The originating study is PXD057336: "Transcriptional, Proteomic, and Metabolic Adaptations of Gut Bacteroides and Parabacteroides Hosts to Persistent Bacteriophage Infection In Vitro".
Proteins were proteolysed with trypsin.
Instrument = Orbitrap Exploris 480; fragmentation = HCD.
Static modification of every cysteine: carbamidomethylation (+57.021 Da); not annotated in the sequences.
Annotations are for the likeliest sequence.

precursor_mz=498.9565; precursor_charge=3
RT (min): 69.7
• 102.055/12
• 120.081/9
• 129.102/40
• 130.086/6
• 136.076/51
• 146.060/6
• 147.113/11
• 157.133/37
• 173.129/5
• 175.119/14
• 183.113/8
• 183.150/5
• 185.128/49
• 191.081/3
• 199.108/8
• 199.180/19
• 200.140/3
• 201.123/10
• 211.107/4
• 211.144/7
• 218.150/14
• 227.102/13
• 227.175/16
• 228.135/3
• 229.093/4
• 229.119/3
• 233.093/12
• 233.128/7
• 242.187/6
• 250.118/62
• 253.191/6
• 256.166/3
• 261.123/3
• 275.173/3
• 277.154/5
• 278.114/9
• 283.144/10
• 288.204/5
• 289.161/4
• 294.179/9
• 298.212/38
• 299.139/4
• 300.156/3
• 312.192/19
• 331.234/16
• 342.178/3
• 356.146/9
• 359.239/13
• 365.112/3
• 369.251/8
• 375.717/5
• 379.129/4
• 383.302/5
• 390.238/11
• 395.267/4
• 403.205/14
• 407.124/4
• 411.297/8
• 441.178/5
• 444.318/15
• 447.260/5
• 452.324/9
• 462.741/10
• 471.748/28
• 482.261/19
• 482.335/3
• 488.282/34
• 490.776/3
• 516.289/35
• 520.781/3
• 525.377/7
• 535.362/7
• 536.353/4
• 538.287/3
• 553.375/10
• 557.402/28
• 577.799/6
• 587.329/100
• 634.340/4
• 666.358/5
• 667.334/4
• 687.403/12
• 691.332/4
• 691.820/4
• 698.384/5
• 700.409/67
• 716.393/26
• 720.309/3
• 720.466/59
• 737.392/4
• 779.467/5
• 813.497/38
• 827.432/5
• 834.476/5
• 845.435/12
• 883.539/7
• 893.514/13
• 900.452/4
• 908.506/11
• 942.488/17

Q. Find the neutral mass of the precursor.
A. First m/z − 1.00728, then × 3: 1493.848 Da.

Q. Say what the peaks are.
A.
175.119 → y1 +R
288.204 → y2 +L
359.239 → y3 +A
488.282 → y4 +E
294.179 → y5²⁺ +V
716.393 → y6 +E
845.435 → y7 +E
942.488 → y8 +P
471.748 → y8²⁺
242.187 → b2 +KI
452.324 → b4 +PL
553.375 → b5 +T
779.467 → b7 +PE
390.238 → b7²⁺
908.506 → b8 +E
698.384 → y6-H2O
827.432 → y7-H2O
462.741 → y8-H2O²⁺
218.150 → b4-NH3²⁺
535.362 → b5-H2O
525.377 → a5
102.055 → E immonium

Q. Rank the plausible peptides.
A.
* KIPLTPEEVEALR (prob. 99%)
Another precursor seems to contribute: ALLLAINGGR (2+, m/z 499.31): b2 185.128, y3 289.161, b3 298.212, y4 403.205, b4 411.297, b5 482.335, y5 516.289, y6 587.329, y7 700.409, y8 813.497